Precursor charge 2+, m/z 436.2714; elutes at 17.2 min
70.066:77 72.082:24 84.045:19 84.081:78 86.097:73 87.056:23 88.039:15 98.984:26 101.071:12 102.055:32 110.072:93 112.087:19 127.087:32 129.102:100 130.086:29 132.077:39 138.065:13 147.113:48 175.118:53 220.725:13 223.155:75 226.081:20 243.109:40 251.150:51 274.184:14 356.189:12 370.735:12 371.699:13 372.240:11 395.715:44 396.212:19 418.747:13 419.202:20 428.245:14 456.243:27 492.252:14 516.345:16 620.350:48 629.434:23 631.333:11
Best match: NQLIQKK
How sure: fairly confident
Elemental formula: C38H70N12O11
Precursor error: -0.5 ppm
Bond coverage: 3 of 6
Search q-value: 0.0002
Protein: Glutaryl-CoA dehydrogenase, mitochondrial (GCDH, Q92947)
Position in protein: 329-335
Organism: Homo sapiens
Precursor neutral mass: 870.528 Da
Order not fixed by the main ion series: N1-Q2, I4-K6
Labelled peaks: imm Q-NH3 at 84.045 | imm K-NH3 at 84.081 | imm L/I at 86.097 | a1 at 87.056 | imm Q at 101.071 | y1-H2O at 129.102 | y1-NH3 at 130.086 | y1 at 147.113 | b2-NH3 at 226.081 | b2 at 243.109 | b3 at 356.189 | y6-NH3++ at 370.735 | y4 at 516.345 | y5 at 629.434

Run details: The biological material was derived from Homo sapiens. Recorded for this sample: strain: HEK293; material: cell lysate; extract: GFP-Trap affinity pull-down. The protease here was trypsin. Acquisition: HCD on Q Exactive HF-X.